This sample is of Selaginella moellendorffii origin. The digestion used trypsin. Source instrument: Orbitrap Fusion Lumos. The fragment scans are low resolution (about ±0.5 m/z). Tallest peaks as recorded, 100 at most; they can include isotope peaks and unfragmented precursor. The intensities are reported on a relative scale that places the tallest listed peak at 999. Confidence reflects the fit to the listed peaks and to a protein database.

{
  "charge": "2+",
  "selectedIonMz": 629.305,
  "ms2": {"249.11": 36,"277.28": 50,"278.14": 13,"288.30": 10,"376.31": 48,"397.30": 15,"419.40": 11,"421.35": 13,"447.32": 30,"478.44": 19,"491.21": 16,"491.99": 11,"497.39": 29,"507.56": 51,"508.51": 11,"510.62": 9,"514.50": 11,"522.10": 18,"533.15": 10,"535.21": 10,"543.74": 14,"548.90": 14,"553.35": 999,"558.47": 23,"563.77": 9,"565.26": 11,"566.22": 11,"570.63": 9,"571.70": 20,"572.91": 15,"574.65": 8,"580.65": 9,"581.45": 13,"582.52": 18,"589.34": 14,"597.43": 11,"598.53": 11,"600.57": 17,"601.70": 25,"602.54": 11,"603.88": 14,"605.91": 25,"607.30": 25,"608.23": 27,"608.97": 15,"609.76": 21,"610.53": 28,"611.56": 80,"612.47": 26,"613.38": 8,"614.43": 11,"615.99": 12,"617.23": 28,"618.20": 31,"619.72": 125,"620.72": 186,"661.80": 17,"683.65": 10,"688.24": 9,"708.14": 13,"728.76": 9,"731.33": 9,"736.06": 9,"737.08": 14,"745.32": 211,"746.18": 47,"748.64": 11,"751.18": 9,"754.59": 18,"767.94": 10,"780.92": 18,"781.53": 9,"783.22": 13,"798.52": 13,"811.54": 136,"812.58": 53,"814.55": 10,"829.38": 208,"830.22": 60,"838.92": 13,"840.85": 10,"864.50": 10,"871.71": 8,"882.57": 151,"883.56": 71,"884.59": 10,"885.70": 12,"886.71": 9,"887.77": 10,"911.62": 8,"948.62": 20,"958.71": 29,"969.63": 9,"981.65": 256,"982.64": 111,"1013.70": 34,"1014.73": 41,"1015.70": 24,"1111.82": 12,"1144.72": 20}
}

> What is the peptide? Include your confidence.
IYVAGDEAEYK (prob. 99%)

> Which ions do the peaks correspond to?
y7	811.54
y8	882.57
y9	981.65
b2	277.28
b3	376.31
b4	447.32
b9	948.62
precursor-H2O++	620.72
y7 isotope	812.58
y8 isotope	883.56
y9 isotope	982.64

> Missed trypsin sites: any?
No.

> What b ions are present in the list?
b2, b3, b4 and b9.